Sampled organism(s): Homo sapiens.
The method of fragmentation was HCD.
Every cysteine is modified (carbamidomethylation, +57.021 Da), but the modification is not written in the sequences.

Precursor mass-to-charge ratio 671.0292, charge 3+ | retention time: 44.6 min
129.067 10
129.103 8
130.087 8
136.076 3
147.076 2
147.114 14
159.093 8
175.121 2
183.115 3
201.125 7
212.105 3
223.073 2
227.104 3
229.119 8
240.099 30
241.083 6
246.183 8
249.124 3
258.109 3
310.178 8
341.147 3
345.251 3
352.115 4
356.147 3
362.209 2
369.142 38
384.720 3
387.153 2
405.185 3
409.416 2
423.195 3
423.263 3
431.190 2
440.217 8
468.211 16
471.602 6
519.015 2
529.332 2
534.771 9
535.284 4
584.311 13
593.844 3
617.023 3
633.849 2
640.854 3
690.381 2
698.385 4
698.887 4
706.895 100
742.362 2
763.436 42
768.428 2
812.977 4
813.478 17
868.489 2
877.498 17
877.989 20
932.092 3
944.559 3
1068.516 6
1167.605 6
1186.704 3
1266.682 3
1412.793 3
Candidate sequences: {"EQEVLPEELSNRLEVVK": "99%"}
Mods: none
Chemical formula: C87H147N23O31
Backbone bonds with an ion: 10 of 16
Organism: Homo sapiens
Annotation:
129.067 10 none
129.103 8 y_1-18
130.087 8 y_1-17
136.076 3 none
147.076 2 none
147.114 14 y_1
159.093 8 none
175.121 2 none
183.115 3 int LS-18
201.125 7 int LS
212.105 3 none
223.073 2 none
227.104 3 int PE
229.119 8 int EV
240.099 30 b_2-18
241.083 6 b_2-17
246.183 8 y_2
249.124 3 none
258.109 3 b_2
310.178 8 none
341.147 3 none
345.251 3 y_3
352.115 4 none
356.147 3 int PEE
362.209 2 none
369.142 38 b_3-18
384.720 3 none
387.153 2 b_3
405.185 3 none
409.416 2 none
423.195 3 none
423.263 3 none
431.190 2 none
440.217 8 none
468.211 16 b_4-18
471.602 6 none
519.015 2 none
529.332 2 y_9^2+
534.771 9 none
535.284 4 none
584.311 13 none
593.844 3 y_10^2+
617.023 3 none
633.849 2 none
640.854 3 none
690.381 2 none
698.385 4 y_12-17^2+
698.887 4 y_12-17^2+ isotope
706.895 100 y_12^2+
742.362 2 none
763.436 42 y_13^2+
768.428 2 none
812.977 4 y_14^2+
813.478 17 none
868.489 2 y_15-18^2+
877.498 17 y_15^2+
877.989 20 none
932.092 3 none
944.559 3 y_8
1068.516 6 none
1167.605 6 none
1186.704 3 none
1266.682 3 none
1412.793 3 y_12